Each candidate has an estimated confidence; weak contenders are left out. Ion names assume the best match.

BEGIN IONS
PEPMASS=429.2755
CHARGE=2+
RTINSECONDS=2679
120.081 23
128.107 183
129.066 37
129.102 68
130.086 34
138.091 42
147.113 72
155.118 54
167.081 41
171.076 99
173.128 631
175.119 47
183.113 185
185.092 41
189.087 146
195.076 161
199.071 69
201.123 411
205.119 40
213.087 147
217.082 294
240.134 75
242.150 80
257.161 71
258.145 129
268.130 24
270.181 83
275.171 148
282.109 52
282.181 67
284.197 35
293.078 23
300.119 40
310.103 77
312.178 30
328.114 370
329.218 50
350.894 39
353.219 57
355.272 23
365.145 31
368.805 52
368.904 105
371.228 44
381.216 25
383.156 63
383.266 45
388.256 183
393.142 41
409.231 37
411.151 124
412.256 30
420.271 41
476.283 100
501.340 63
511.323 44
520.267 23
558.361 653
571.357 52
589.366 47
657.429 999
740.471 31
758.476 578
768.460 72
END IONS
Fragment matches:
147.113,y_1 +K
275.171,y_2 +Q
388.256,y_3 +L
501.340,y_4 +I
558.361,y_5 +G
657.429,y_6 +V
329.218,y_6 2+
758.476,y_7 +T
201.123,b_2 +VT
129.102,y_1-H2O
130.086,y_1-NH3
257.161,y_2-H2O
258.145,y_2-NH3
371.228,y_3-NH3
740.471,y_7-H2O
183.113,b_2-H2O
282.181,b_3-H2O
173.128,a_2
420.271,precursor-H2O 2+
242.150,internal LQ
270.181,internal VGI
284.197,internal GIL
383.266,internal VGIL
412.256,internal GILQ
Rank 1: VTVGILQK
Chance of being right: 99%
Not ruled out: none in contention
Mods: none | Theoretical neutral mass: 856.5382 Da | Precursor mass error: -2.0 ppm | Intensity explained: 61% | Backbone bonds with an ion: 7 of 7 | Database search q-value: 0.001 | Measured neutral mass: 856.536 Da

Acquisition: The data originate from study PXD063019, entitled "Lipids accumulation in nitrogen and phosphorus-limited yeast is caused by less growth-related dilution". Species listed for the study: Yarrowia lipolytica and Rhodotorula toruloides. Experimental condition: strain: IFO0880; material: cells; method: label-free data-dependent acquisition, Orbitrap Fusion Lumos. Digestion protease: trypsin. Fragmentation technique: HCD.